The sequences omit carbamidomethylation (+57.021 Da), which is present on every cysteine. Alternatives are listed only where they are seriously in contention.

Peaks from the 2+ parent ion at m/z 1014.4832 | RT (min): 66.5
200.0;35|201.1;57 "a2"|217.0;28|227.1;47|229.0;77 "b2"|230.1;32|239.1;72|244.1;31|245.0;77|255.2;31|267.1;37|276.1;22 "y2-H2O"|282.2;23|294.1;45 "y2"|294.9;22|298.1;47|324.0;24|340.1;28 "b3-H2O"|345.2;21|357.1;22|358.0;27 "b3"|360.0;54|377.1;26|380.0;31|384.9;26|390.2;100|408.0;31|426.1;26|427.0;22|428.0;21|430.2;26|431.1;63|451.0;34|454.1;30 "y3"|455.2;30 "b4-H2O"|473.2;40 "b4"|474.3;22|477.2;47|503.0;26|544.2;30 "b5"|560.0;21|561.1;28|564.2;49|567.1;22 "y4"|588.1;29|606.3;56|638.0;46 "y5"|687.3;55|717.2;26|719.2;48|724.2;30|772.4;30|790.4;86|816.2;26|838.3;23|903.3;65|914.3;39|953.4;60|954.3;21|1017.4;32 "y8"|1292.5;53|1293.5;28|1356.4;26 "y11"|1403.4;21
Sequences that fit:
#1 LDEDAQPEIHELALCM[+15.9949]K, probability 99%
Modified residues: oxidation on M16
Error: +8.8 ppm
Matched intensity: 21%
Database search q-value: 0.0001
Protein: Putative thymidylate synthase (ORF193, F1D1L7)
Location: 160-176
Measured neutral mass: 2026.952 Da

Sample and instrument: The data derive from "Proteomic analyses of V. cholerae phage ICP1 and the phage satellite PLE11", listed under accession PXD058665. The study covers Vibrio cholerae O1 biovar El Tor str. N16961 and Vibrio phage ICP1_2006_E. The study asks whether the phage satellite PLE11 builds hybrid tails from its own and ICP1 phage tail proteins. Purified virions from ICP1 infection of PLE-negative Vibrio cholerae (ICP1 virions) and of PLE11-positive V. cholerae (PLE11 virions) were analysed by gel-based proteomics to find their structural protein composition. Sample details: strain: ICP1_2006_Dha_E deltaCRISPR deltacas2-3; material: purified ICP1 virions; genotype: PLE-negative host; treatment: infection with ICP1_2006_Dha_E deltaCRISPR deltacas2-3 at MOI 2.5. Protein digestion was performed with trypsin. The instrument in this experiment was Orbitrap Fusion Lumos; ions were fragmented by HCD. Fragment masses are of low resolution, good to about 0.5 m/z.